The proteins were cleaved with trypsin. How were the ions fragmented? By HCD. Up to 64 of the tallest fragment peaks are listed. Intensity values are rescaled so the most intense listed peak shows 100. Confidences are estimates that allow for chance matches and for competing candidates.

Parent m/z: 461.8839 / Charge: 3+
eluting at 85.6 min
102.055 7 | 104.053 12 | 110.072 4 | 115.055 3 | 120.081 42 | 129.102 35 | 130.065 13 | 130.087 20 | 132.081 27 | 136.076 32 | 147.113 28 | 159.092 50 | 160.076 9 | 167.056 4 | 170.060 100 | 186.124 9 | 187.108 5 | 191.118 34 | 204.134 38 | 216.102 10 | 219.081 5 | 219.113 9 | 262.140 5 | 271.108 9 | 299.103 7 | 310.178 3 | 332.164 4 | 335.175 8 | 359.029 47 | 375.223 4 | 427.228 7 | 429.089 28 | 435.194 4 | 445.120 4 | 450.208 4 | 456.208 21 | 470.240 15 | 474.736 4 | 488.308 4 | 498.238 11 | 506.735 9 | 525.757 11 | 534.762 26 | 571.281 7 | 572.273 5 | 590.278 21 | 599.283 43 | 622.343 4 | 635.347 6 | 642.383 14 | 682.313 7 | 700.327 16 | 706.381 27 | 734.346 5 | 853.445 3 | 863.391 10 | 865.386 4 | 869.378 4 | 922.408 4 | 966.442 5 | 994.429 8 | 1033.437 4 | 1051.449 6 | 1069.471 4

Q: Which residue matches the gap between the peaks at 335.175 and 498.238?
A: The peaks are 163.063 apart, matching tyrosine (Y) with residue mass 163.063.

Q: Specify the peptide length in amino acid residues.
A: 11 amino acid residues.

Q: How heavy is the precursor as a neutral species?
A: 1382.630 Da = 3 × (m/z − 1.00728).

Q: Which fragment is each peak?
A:
- 147.113: y1+ +K
- 204.134: y2+ +G
- 335.175: y3+ +M
- 498.238: y4+ +Y
- 470.240: y8++
- 534.762: y9++ +E
- 599.283: y10++ +E
- 129.102: y1-H2O+
- 130.087: y1-NH3+
- 186.124: y2-H2O+
- 187.108: y2-NH3+
- 525.757: y9-H2O++
- 590.278: y10-H2O++
- 869.378: b7-NH3+
- 435.194: b7-NH3++
- 456.208: parent-NH3+++
- 102.055: imm(E)
- 104.053: imm(M)
- 136.076: imm(Y)
- 159.092: imm(W)

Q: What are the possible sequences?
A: WEEGRIDYMGK (very strong)